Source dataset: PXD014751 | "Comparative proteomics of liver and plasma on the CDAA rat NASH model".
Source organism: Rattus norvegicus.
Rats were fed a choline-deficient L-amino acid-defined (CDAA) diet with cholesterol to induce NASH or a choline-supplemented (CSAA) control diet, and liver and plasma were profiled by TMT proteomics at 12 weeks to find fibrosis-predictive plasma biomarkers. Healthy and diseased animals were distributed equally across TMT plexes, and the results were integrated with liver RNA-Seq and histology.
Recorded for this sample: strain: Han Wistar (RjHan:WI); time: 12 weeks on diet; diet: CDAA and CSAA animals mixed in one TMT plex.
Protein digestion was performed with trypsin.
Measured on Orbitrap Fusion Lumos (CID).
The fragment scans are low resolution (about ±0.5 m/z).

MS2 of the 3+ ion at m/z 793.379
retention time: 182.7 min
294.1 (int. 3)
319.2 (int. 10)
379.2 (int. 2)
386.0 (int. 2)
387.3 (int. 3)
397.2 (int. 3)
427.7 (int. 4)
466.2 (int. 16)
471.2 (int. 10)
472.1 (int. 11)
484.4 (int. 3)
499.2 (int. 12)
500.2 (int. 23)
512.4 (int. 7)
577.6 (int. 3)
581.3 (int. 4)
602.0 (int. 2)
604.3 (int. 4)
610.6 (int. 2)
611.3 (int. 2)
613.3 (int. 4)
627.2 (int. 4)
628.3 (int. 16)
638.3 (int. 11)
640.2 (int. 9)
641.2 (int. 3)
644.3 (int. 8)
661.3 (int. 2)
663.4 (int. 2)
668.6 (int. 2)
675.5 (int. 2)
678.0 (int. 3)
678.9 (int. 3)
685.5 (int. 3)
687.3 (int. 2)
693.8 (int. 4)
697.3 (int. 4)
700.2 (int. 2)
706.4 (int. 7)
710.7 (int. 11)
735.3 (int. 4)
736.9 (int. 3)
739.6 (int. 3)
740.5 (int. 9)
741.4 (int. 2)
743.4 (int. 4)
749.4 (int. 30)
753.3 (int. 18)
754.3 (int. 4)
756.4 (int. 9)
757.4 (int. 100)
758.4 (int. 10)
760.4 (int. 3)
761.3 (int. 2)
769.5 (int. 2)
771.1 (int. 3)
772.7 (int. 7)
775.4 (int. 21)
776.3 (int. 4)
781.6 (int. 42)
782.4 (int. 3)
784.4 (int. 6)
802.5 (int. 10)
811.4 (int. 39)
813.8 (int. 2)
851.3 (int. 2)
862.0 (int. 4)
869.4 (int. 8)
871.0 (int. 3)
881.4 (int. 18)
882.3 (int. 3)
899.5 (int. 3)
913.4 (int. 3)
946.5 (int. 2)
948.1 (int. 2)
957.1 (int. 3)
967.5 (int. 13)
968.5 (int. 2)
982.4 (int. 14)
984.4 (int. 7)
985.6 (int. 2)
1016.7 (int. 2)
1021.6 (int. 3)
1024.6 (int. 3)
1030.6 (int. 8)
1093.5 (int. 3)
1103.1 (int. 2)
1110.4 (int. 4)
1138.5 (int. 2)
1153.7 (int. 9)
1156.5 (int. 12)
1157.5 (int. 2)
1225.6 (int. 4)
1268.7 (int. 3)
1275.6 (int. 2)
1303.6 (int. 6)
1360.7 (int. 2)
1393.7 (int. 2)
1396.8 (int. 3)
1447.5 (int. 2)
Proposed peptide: [+229.1629]-ADDLLPLGEDQTQDGDFGSR - 99%
Modified residues: a TMT 6/10/11-plex tag on the N-terminus | Theoretical neutral mass: 2377.1237 Da | Source protein: U4/U6.U5 tri-snRNP-associated protein 1 (Sart1, Q5XIW8) | Precursor neutral mass: 2377.115 Da | Residues whose order the peaks leave open: A1-L4, P6-L7, G18-R20
Interpreted peaks: [(319.2, "y3"), (466.2, "y4"), (581.3, "y5"), (613.3, "y11++"), (638.3, "y6"), (644.3, "b4"), (706.4, "y13++"), (735.3, "y7-H2O"), (740.5, "b12-H2O++"), (749.4, "b12++"), (753.3, "y7"), (754.3, "y7 isotope"), (757.4, "b5"), (758.4, "b5 isotope"), (802.5, "y15-H2O++"), (811.4, "y15++"), (871.0, "b14++"), (881.4, "y8"), (882.3, "y8 isotope"), (899.5, "b15++"), (967.5, "b7"), (968.5, "b7 isotope"), (982.4, "y9"), (1024.6, "b8"), (1110.4, "y10"), (1153.7, "b9"), (1225.6, "y11"), (1268.7, "b10"), (1396.8, "b11")]